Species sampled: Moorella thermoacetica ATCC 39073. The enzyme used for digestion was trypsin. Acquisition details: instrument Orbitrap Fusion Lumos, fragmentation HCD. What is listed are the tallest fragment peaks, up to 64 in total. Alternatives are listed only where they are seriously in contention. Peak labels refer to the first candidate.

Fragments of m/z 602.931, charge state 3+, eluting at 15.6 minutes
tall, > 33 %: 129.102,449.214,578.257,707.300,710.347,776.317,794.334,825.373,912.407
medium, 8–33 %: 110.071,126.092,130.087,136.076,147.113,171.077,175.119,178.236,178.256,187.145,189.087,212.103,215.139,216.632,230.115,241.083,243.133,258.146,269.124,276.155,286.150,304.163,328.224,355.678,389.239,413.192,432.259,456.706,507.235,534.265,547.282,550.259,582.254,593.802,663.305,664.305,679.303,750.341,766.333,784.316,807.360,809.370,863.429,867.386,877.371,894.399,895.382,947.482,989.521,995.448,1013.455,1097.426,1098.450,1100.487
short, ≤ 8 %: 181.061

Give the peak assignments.
129.102 y1-H2O | 130.087 y1-NH3 | 136.076 Imm-Y | 147.113 y1 | 171.077 ST-H2O internal | 189.087 ST internal | 216.632 y3^2 | 258.146 y2-H2O | 269.124 b2-NH3 | 276.155 y2 | 286.150 b2 | 355.678 y5^2 | 413.192 y6^2 | 432.259 y3 | 449.214 b3 | 456.706 y7^2 | 507.235 y8^2 | 547.282 y4 | 550.259 a4 | 578.257 b4 | 679.303 a5 | 707.300 b5 | 710.347 y5 | 766.333 a6 | 776.317 b6-H2O | 794.334 b6 | 807.360 y6-H2O | 825.373 y6 | 867.386 a7 | 877.371 b7-H2O | 894.399 y7-H2O | 895.382 b7 | 912.407 y7 | 995.448 y8-H2O | 1013.455 y8 | 1097.426 b9 | 1100.487 y9

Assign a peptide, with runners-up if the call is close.
REYEESTSDYDREK (near certain)

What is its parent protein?
Chaperonin GroEL 2 (groEL2, Q2RGL8), residues 349 to 362; it is shared, with other genes numbering 2.

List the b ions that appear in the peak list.
b2, b3, b4, b5, b6, b7 and b9.